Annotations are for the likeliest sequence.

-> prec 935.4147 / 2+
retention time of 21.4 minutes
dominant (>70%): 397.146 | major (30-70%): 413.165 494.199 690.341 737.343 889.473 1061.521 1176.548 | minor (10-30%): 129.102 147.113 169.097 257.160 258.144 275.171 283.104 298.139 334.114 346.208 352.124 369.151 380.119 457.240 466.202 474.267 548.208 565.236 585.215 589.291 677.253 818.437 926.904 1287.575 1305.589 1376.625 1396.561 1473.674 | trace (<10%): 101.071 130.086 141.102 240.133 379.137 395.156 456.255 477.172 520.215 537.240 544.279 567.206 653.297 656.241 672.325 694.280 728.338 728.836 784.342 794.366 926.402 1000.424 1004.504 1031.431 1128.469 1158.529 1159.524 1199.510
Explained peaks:
- y1, 147.113
- y2, 275.171
- y3, 346.208
- y4, 474.267
- y5, 589.291
- y6, 690.341
- y7, 818.437
- y8, 889.473
- y9, 1004.504
- y10, 1061.521
- y11, 1158.529
- y12, 1287.575
- y14(2+), 728.338
- b14, 1396.561
- y1-H2O, 129.102
- y1-NH3, 130.086
- y2-H2O, 257.160
- y2-NH3, 258.144
- y4-H2O, 456.255
- y4-NH3, 457.240
- y6-H2O, 672.325
- b3-H2O, 283.104
- b4-H2O, 397.146
- b5-H2O, 494.199
- b6-H2O, 565.236
- b7-H2O, 694.280
- p-H2O(2+), 926.402
- p-NH3(2+), 926.904
- PA-CO internal, 141.102
- PA internal, 169.097
- PAE internal, 298.139
- PAEN(-17.03) internal, 395.156
- PAEN(-17.03)GD internal, 567.206
- immonium Q, 101.071
- y14(2+)+i, 728.836
Leading candidate: EGNNPAEN(-17.03)GDAKTDQAQK [70%]

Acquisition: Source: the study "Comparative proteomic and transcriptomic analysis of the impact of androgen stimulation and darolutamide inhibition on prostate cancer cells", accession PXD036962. Species: Homo sapiens. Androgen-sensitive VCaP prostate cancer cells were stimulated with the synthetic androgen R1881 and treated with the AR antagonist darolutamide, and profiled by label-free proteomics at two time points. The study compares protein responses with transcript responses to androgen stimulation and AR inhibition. Sample details: strain: VCaP; material: prostate cancer cell line. Protease: trypsin. Spectra were acquired by HCD fragmentation; the instrument was Q Exactive Plus.